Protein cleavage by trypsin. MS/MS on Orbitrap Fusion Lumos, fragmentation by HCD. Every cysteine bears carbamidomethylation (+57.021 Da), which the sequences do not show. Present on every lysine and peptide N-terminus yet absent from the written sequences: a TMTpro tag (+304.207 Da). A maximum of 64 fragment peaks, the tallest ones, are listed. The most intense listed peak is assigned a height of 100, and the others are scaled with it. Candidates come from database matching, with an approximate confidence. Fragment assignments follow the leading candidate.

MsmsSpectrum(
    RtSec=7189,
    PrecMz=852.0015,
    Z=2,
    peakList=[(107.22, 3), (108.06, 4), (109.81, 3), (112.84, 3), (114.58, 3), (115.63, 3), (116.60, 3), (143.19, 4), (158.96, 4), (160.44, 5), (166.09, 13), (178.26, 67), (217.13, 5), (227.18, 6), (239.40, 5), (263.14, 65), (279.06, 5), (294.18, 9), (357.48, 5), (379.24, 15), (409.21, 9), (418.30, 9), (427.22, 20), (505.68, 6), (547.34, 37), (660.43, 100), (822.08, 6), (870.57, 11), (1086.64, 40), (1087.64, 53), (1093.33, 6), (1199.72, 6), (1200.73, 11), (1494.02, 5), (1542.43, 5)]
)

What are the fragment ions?
166.09 -> y1; 227.18 -> IL internal; 263.14 -> y2; 418.30 -> b1; 427.22 -> PLTD internal; 547.34 -> b2; 660.43 -> b3; 870.57 -> b5; 1086.64 -> b7; 1087.64 -> b7 isotope; 1199.72 -> b8

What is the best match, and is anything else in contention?
1. LELPLTDILQPF (0.99)

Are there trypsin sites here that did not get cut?
Zero missed sites.

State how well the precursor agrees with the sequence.
The m/z calculates to 852.0012, so the error is +0.4 ppm.

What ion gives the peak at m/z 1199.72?
m/z 1199.72, ion b8, the first 8 residues (LELPLTDI), charge 1+.

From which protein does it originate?
Lipid droplet-associated hydrolase (Ldah, Q8BVA5), residues 222 to 233.